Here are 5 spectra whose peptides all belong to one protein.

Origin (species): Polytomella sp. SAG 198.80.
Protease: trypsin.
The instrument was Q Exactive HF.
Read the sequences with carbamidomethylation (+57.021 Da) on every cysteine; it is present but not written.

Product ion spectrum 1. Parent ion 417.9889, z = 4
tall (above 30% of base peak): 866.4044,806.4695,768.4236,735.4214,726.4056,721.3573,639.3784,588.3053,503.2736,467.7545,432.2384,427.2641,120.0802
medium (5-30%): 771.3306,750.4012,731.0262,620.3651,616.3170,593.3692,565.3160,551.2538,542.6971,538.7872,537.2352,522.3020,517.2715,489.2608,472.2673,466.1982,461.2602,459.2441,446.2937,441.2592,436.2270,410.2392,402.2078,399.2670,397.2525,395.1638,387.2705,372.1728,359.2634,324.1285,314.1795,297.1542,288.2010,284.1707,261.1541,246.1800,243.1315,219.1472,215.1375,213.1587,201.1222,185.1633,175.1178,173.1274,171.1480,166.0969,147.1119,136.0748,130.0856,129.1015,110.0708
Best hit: KGQILDAHAAAFSLVK
Assignment confidence: very high
Also possible: none
Peak identities:
110.0708 → H immonium
120.0802 → F immonium
129.1015 → y1-H2O
130.0856 → y1-NH3
147.1119 → y1
215.1375 → y4-NH3²⁺
246.1800 → y2
297.1542 → b3-NH3
314.1795 → b3
324.1285 → internal-DAH
359.2634 → y3
395.1638 → internal-DAHA
399.2670 → a4
410.2392 → b4-NH3
427.2641 → b4
432.2384 → b8²⁺
446.2937 → y4
459.2441 → b9-NH3²⁺
467.7545 → b9²⁺
472.2673 → y9²⁺
503.2736 → b10²⁺
538.7872 → b11²⁺
593.3692 → y5
726.4056 → b7
806.4695 → y8

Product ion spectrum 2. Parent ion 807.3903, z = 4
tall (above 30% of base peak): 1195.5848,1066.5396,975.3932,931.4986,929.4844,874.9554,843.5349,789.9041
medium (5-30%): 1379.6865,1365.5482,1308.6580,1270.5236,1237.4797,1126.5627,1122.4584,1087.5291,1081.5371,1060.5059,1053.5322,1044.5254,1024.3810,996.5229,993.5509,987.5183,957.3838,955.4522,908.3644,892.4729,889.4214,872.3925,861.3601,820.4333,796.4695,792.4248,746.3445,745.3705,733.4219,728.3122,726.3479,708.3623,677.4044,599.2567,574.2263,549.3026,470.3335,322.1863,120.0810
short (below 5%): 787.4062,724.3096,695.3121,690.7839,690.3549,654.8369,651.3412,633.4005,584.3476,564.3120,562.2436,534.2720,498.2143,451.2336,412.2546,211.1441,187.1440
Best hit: HSICTFDNFDQLGLAQALEHHDLLEFR
Assignment confidence: very high
Also possible: none
Peak identities:
120.0810 → F immonium
322.1863 → y2
451.2336 → y3
498.2143 → b4
564.3120 → y4
599.2567 → b5
654.8369 → y10²⁺
677.4044 → y5
690.3549 → y11²⁺
728.3122 → b6-H2O
745.3705 → y12-H2O²⁺
789.9041 → y13²⁺
792.4248 → y6
861.3601 → b7
874.9554 → y15²⁺
929.4844 → y7
931.4986 → y16²⁺
957.3838 → b8-H2O
975.3932 → b8
1044.5254 → y18-NH3²⁺
1066.5396 → y8
1122.4584 → b9
1126.5627 → y19²⁺
1195.5848 → y9
1237.4797 → b10
1308.6580 → y10
1365.5482 → b11
1379.6865 → y11
Another precursor seems to contribute: LLANPGCYPTCSQLPLYPLLK, charge 3, m/z 806.75; its peaks: b4 412.2546, y4 470.3335, y7 843.5349, b8 889.4214

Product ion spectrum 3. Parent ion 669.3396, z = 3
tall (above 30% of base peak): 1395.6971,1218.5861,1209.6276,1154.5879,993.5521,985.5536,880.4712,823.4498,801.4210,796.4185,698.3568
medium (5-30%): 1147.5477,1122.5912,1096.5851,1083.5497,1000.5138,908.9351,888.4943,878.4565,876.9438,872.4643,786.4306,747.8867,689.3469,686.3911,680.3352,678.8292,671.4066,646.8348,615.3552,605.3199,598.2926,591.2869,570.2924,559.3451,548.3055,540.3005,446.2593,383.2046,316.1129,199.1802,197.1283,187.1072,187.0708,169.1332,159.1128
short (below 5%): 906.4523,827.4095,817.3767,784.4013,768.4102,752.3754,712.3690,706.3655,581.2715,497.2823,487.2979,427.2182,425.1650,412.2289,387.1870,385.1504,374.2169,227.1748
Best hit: ADEVPVWSELGHAQLAAGR
Assignment confidence: very high
Also possible: none
Peak identities:
169.1332 → internal-VP-CO
187.0708 → b2
197.1283 → internal-VP
316.1129 → b3
374.2169 → y4
383.2046 → internal-PVW
387.1870 → internal-SELG
412.2289 → y8²⁺
487.2979 → y5
497.2823 → y10²⁺
605.3199 → y12²⁺
615.3552 → y6
686.3911 → y7
689.3469 → y13-H2O²⁺
698.3568 → y13²⁺
712.3690 → internal-PVWSEL
747.8867 → y14²⁺
796.4185 → y15²⁺
823.4498 → y8
880.4712 → y9
993.5521 → y10
1122.5912 → y11
1209.6276 → y12
1395.6971 → y13

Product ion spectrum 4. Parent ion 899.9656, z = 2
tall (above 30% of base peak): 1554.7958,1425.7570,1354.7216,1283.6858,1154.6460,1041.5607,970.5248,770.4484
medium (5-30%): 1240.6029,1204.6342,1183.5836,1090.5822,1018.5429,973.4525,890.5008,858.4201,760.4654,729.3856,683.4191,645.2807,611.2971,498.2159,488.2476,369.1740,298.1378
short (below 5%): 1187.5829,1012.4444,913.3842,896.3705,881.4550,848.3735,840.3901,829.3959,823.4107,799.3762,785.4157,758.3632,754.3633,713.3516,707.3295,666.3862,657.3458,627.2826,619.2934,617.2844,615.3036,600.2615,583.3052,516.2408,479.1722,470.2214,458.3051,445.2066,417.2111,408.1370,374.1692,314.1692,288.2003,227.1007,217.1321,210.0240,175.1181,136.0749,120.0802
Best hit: FPEAAELAAESPQGILR
Assignment confidence: very high
Also possible: none
Peak identities:
120.0802 → F immonium
175.1181 → y1
217.1321 → a2
227.1007 → internal-PE
288.2003 → y2
298.1378 → internal-PEA
314.1692 → internal-AEL
369.1740 → internal-PEAA
374.1692 → b3
417.2111 → a4
445.2066 → b4
458.3051 → y4
488.2476 → a5
498.2159 → internal-PEAAE
516.2408 → b5
611.2971 → internal-PEAAEL
617.2844 → a6
645.2807 → b6
666.3862 → y6-NH3
683.4191 → y6
758.3632 → b7
770.4484 → y7
829.3959 → b8
970.5248 → y9
1041.5607 → y10
1154.6460 → y11
1283.6858 → y12
1354.7216 → y13
1425.7570 → y14
1554.7958 → y15

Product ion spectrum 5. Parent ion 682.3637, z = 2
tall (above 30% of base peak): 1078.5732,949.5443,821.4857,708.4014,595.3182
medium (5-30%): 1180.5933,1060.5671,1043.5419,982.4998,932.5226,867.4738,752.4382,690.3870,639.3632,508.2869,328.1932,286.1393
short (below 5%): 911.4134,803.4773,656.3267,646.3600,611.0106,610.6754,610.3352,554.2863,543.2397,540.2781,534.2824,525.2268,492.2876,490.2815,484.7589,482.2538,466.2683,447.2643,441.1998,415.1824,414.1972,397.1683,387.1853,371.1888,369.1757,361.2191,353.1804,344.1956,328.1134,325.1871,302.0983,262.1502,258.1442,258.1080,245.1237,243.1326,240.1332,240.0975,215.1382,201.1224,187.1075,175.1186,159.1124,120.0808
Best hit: GDIEQLLSFVSR
Assignment confidence: very high
Also possible: none
Peak identities:
120.0808 → F immonium
159.1124 → internal-VS-CO
175.1186 → y1
187.1075 → internal-VS
201.1224 → internal-LS
215.1382 → internal-IE-CO
240.0975 → internal-EQ-H2O
243.1326 → internal-IE
245.1237 → y2-NH3
258.1080 → internal-EQ
258.1442 → a3
262.1502 → y2
286.1393 → b3
344.1956 → y3-NH3
353.1804 → internal-IEQ-H2O
361.2191 → y3
371.1888 → internal-IEQ
387.1853 → a4
397.1683 → b4-H2O
415.1824 → b4
466.2683 → y8-H2O²⁺
490.2815 → y4-H2O
508.2869 → y4
525.2268 → b5-H2O
543.2397 → b5
595.3182 → y5
656.3267 → b6
690.3870 → y6-H2O
708.4014 → y6
803.4773 → y7-H2O
821.4857 → y7
932.5226 → y8-NH3
949.5443 → y8
1060.5671 → y9-H2O

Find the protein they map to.
Clathrin heavy chain (PPAR00522_LOCUS12783, A0A7S0V4E8, Polytomella parva).